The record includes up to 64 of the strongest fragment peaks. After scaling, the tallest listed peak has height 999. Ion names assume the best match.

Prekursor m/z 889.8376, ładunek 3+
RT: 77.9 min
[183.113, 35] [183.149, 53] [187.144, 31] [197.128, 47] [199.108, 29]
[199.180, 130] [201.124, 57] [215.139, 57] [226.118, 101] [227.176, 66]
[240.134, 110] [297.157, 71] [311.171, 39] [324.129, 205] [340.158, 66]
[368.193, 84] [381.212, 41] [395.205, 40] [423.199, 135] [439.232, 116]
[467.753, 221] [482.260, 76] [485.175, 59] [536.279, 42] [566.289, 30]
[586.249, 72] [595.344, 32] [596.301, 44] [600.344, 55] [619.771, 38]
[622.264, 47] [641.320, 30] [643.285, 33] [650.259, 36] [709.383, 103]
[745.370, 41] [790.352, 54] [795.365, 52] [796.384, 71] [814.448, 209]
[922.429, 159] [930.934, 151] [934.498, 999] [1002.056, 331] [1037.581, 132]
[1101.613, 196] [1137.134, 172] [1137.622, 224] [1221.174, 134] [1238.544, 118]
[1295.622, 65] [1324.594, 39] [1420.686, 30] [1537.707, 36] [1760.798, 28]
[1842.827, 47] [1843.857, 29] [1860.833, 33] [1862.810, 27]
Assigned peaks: y18²⁺ at 1002.056; y19²⁺ +A at 1037.581; y21²⁺ +GA at 1101.613; y22²⁺ +A at 1137.134; y24²⁺ +PA at 1221.174; y24³⁺ at 814.448; b2 +LL at 227.176; a2 at 199.180
Sequence: LLPAAGAAPGEPYRLLAGVEYVVGRK - 60%; something else - 40%
Apparently also in the isolation window: EGHVYGFGLSNYHQLGTPGTGSCFIPQNLTSFK, charge 4, m/z 889.93; its peaks: b3 at 324.129; b4 at 423.199; y4 at 482.260; y5 at 595.344; b6 at 643.285; b7 at 790.352; y8 at 934.498; b12 at 1324.594

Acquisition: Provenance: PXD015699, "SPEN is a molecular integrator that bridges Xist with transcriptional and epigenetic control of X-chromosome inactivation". This sample is of Mus musculus origin. Conditions of this sample: material: nuclear extract; extract: GFP-trap immunoprecipitate. The proteins had been digested by trypsin. Fragmentation: HCD; instrument: Q Exactive HF-X.